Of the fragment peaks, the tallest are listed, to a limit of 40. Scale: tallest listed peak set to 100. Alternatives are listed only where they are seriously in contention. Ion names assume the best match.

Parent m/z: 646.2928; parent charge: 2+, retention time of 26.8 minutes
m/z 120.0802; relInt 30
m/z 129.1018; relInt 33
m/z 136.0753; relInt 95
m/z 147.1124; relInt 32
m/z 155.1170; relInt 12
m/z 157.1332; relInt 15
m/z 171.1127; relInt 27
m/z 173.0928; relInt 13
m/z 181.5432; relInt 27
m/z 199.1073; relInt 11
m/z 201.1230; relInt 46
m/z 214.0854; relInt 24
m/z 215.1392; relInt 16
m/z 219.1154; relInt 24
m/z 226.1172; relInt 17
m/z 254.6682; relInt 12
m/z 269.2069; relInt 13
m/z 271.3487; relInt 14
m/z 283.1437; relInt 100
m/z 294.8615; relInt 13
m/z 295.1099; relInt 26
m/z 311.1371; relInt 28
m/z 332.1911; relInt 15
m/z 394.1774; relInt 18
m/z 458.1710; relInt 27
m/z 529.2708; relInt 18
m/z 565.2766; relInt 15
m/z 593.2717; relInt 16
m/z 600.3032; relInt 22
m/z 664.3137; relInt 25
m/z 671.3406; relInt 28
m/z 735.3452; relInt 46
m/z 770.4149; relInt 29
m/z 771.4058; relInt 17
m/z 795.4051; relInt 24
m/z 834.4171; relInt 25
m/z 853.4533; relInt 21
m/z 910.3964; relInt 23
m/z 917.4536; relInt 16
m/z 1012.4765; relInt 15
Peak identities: F immonium 120.0802, y(1)-H2O 129.1018, Y immonium 136.0753, y(1) 147.1124, int. VA 171.1127, a(2) 283.1437, int. FM(+15.99) 295.1099, b(2) 311.1371, y(3) 332.1911, b(3)-CH4SO 394.1774, b(3) 458.1710, y(5)-CH4SO 529.2708, y(5) 593.2717, y(6) 664.3137, y(7) 735.3452, y(8)-CH4SO 770.4149, y(8) 834.4171, y(9)-CH4SO 917.4536
Likeliest peptide: YFM(+15.99)VAANM(+15.99)ANK (prob. 0.99)
PTMs: oxidation on M3 and oxidation on M8
Formula: C56H86N14O17S2
Calculated mass: 1290.5737 Da
Mass error: -2.0 ppm
Cleavages seen: 7 of 10
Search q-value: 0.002
Observed mass: 1290.571 Da

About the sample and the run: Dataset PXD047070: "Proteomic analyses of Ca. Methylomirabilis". Species: Methylomirabilis (SeqCode). The sample: treatment: methane-dependent complete denitrification; method: LC-MS/MS data-dependent acquisition. Peptides were generated by digestion with trypsin. Fragmentation by HCD.